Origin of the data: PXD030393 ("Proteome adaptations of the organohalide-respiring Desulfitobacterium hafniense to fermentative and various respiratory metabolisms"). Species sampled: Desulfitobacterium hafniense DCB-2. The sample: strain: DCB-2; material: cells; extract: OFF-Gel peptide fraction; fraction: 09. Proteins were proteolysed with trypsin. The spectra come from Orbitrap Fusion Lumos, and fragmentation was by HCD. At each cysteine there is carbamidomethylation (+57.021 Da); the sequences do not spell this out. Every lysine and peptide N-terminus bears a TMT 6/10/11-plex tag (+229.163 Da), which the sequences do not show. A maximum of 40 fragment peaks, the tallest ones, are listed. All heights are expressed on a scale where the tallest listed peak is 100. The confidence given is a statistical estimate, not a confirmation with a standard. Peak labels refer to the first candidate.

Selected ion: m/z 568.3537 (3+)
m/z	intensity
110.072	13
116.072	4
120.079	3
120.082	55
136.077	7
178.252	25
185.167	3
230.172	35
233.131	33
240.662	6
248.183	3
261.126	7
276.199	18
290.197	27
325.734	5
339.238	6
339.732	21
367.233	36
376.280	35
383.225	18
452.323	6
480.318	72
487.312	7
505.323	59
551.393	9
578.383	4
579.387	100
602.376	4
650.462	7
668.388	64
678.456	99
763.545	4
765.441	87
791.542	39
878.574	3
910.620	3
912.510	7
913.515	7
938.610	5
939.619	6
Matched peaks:
- b_3, 579.39
- b_4, 678.46
- y_4, 765.44
- b_2, 480.32
- y_3, 668.39
- y_2, 505.32
- immonium F, 120.08
- b_5, 791.54
- b_1, 367.23
- y_1, 376.28
- cleaved tag, 230.17
- PY-CO internal, 233.13
- b_3 2+, 290.20
- b_4 2+, 339.73
- y_4 2+, 383.23
- immonium H, 110.07
- a_3, 551.39
- y_5 iso1, 913.52
- y_2-H2O, 487.31
- immonium Y, 136.08
- PY internal, 261.13
- y_5, 912.51
- a_4, 650.46
- b_2 2+, 240.66
- a_1, 339.24
- b_6 iso1, 939.62
- a_2, 452.32
- b_6, 938.61
- a_5, 763.55
- a_6, 910.62
Sequence: HLVVLFPYEK (very high)
Mods: only the fixed ones | Chemical formula: C78[13C]8H133N15[15N]2O18 | Calculated monoisotopic mass: 1702.0224 Da | Bond coverage: 9 of 9 | From protein: Transcriptional regulator, CdaR (Dhaf_0484, B8FU02) | Neutral mass: 1702.039 Da | Residues the ladder does not order: none